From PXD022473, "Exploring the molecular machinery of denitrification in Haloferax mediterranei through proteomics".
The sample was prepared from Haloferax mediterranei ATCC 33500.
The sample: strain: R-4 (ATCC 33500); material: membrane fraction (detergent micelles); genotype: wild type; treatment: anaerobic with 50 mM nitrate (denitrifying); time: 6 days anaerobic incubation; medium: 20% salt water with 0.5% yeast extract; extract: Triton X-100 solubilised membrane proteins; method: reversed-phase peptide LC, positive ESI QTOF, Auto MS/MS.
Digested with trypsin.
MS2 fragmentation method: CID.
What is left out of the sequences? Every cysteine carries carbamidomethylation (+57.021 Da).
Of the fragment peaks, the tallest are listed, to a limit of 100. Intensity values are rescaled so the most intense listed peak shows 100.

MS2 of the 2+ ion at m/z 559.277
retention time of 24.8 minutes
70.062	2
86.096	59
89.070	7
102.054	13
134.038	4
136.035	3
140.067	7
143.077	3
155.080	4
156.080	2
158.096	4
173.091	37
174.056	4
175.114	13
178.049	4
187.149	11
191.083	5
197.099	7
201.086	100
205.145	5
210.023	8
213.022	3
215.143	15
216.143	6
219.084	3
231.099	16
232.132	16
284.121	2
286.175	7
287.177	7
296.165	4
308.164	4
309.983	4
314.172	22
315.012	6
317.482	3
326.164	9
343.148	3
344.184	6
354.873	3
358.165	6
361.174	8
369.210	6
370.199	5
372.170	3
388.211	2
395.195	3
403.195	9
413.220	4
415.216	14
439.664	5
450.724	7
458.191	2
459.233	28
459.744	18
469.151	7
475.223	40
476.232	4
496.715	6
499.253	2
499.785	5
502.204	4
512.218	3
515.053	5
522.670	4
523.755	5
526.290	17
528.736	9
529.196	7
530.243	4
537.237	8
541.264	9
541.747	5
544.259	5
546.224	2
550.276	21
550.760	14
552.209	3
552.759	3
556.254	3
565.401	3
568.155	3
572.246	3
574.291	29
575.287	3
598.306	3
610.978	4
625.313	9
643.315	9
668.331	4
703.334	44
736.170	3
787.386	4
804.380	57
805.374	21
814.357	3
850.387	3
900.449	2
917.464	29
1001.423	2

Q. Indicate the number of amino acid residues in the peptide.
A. 10 amino acid residues.

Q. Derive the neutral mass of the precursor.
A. The expression (m/z − 1.00728) × 2 evaluates to 1116.539 Da.

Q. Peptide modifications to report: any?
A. No, nothing to report.

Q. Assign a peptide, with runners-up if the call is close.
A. AELTEVNEGR
Confidence: 99%
Other candidates: -

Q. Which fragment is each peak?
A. 475.223 y4 | 574.291 y5 | 703.334 y6 | 804.380 y7 | 917.464 y8 | 459.233 y8^2 | 523.755 y9^2 | 201.086 b2 | 314.172 b3 | 415.216 b4 | 544.259 b5 | 450.724 y8-NH3^2 | 625.313 b6-H2O | 173.091 a2 | 286.175 a3 | 550.760 prec-NH3^2 | 86.096 Imm-L/I | 102.054 Imm-E